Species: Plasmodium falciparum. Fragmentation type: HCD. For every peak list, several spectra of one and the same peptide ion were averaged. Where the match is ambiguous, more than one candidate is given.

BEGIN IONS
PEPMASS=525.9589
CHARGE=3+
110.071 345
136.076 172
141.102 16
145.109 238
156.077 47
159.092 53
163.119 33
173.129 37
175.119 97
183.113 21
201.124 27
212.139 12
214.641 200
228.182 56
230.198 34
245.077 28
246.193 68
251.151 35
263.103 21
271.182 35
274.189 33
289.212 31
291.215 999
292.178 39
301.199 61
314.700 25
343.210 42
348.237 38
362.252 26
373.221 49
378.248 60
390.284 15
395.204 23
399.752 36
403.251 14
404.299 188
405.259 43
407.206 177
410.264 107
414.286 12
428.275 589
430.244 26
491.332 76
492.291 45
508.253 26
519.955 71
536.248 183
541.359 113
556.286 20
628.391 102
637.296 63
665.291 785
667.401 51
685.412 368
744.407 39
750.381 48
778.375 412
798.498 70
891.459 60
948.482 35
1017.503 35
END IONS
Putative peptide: [iTRAQ4plex]-FDEELLGSLHK[iTRAQ4plex] - 0.99
Molecular formula: C66[13C]6H114N16[15N]2O21; Bond coverage: 10 of 10; Stretches of unproven order: none
Annotation:
291.215,y1
665.291,b4
428.275,y2
778.375,b5
685.412,y5
110.071,imm H
145.109,cleaved tag
214.641,y2(2+)
536.248,b3
407.206,b2
541.359,y3
410.264,y2-H2O
628.391,y4
519.955,parent-H2O(3+)
798.498,y6
637.296,a4
891.459,b6
667.401,y5-H2O
750.381,a5
343.210,y5(2+)
292.178,b1
173.129,internal-SL-CO
399.752,y6(2+)
1017.503,b8-H2O
948.482,b7
251.151,internal-LH
271.182,y3(2+)
274.189,y1-NH3
245.077,internal-DE
201.124,internal-SL
508.253,a3
314.700,y4(2+)
395.204,internal-GSLH
183.113,internal-SL-H2O